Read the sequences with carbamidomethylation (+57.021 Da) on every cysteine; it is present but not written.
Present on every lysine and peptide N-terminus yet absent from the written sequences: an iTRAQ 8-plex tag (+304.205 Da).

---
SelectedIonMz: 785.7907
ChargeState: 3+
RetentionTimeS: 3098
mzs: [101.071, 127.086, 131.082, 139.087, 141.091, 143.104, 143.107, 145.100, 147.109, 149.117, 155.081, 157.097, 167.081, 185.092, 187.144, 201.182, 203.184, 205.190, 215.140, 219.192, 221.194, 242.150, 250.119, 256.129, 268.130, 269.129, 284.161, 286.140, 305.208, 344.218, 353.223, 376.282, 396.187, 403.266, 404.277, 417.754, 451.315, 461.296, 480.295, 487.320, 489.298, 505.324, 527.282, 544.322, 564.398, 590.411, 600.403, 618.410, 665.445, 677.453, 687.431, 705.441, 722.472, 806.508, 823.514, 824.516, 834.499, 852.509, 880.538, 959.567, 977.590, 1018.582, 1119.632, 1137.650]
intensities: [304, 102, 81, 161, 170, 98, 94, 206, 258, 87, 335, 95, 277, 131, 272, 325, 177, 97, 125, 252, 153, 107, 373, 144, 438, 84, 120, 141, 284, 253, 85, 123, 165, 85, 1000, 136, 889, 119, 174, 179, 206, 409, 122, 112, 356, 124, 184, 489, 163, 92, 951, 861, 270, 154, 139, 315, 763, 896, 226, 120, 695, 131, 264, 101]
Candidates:
1. VTLSFPSTLQPGTGTLK (prob. 99%)
Modified residues: only the fixed ones
Explained intensity: 74%
Backbone bonds with an ion: 13 of 16
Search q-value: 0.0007
Neutral mass: 2354.350 Da
Order not fixed by the main ion series: P6-T8, L9-Q10
Fragment annotation:
404.28: b1
687.43: b4-H2O
852.51: b5
451.32: y1
705.44: b4
834.50: b5-H2O
977.59: y7
618.41: b3
268.13: internal-PST-H2O
505.32: b2
564.40: y2
155.08: internal-PG
824.52: a5
101.07: imm. Q
167.08: internal-PS-H2O
722.47: y4
1119.63: b8-H2O
880.54: y6
489.30: y7(2+)
600.40: b3-H2O
487.32: b2-H2O
480.30: y7-H2O(2+)
665.45: y3
256.13: internal-PGT
286.14: internal-PST
823.51: y5
1018.58: b7-H2O
185.09: internal-PS
590.41: a3
376.28: a1
527.28: internal-PSTLQ
959.57: y7-H2O
544.32: y8-H2O(2+)
242.15: internal-LQ
127.09: internal-PG-CO
1137.65: b8
157.10: internal-PS-CO
353.22: y4-NH3(2+)

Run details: Source species: Capra hircus. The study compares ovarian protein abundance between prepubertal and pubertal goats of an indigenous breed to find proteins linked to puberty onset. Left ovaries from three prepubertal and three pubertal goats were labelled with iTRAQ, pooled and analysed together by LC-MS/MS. Sample details: strain: Anhui white goat; material: ovary; itraq mix: prepubertal and pubertal ovaries. Proteolytic enzyme: trypsin. Source instrument: Q Exactive HF.